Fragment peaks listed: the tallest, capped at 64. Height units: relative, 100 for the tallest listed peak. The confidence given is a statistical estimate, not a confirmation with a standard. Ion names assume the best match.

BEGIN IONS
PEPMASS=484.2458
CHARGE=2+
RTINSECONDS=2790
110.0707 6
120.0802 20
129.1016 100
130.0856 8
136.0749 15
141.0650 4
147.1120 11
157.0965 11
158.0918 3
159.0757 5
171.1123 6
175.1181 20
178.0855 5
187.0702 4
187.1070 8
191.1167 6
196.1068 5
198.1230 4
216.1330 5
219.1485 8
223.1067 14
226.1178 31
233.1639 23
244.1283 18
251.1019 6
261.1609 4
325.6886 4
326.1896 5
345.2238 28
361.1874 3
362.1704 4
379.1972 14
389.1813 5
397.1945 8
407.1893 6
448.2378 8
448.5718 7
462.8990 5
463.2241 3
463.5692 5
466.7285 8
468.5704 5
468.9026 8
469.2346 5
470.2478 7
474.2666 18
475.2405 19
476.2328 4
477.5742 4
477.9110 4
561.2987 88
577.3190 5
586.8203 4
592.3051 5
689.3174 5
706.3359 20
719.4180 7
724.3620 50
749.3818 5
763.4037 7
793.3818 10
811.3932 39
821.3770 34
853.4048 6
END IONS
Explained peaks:
175.1181  y1
345.2238  y3
474.2666  y4
561.2987  y5
724.3620  y6
811.3932  y7
157.0965  b1
244.1283  b2
407.1893  b3
793.3818  b7
397.1945  b7++
158.0918  y1-NH3
226.1178  b2-H2O
389.1813  b3-H2O
129.1016  a1
216.1330  a2
379.1972  a3
475.2405  parent-H2O++
159.0757  internal-EG-CO
171.1123  internal-GL
187.0702  internal-EG
223.1067  internal-SY-CO
251.1019  internal-SY
136.0749  Y immonium
Match: (fo)-KSYSEGLR (0.75) or K(fo)SYSEGLR (0.15)
Same sequence; the site is what is uncertain.
Neutral mass: 966.477 Da

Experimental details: The sample: material: cell lysate; treatment: vehicle (DMSO); time: 4 h. Proteins were cut into peptides with trypsin. Spectra were acquired on Orbitrap Fusion.